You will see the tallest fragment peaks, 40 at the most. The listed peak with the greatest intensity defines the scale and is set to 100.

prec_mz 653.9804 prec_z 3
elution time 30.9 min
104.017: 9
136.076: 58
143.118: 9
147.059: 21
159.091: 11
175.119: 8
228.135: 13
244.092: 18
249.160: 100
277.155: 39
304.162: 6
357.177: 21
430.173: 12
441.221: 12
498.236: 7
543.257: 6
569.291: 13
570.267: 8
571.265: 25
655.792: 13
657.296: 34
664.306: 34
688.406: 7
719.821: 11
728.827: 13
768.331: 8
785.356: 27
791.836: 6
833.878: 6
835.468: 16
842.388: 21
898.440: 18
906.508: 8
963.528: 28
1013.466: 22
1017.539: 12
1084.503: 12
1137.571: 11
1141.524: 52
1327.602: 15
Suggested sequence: YIINEWGADLQSEHER, probability 99%
Elemental formula: C86H126N24O29; Explained intensity: 82%; Cleavages seen: 13 of 15; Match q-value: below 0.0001; Precursor neutral mass: 1958.919 Da; Order taken from the database: Y1-I2, I3-N4
Ion assignments:
imm. Y 136.076
imm. W 159.091
y1 175.119
int. IN 228.135
int. NE 244.092
a2 249.160
b2 277.155
y2 304.162
int. INE 357.177
int. NEW 430.173
y3 441.221
y8-H2O^2 498.236
int. INEW 543.257
y4 570.267
y10^2 571.265
y11-NH3^2 655.792
y5 657.296
y11^2 664.306
y12-H2O^2 719.821
y12^2 728.827
y6-NH3 768.331
y6 785.356
y14-NH3^2 833.878
y14^2 842.388
y7 898.440
y8 1013.466
y9 1084.503
y10 1141.524
y11 1327.602

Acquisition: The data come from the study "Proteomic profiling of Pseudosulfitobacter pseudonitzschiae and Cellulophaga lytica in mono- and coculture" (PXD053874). The study covers Cellulophaga lytica and Pseudosulfitobacter pseudonitzschiae. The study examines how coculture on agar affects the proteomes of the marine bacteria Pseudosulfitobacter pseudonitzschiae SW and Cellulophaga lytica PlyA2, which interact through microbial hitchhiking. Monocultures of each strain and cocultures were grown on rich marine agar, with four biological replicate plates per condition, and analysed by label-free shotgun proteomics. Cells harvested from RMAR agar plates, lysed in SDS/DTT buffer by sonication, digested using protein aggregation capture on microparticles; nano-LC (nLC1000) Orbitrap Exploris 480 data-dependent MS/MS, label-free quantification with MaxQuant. The sample: material: cells from agar colonies; medium: RMAR agar (1.2% agar). Digestion: trypsin. MS/MS on Orbitrap Exploris 480, fragmentation by HCD.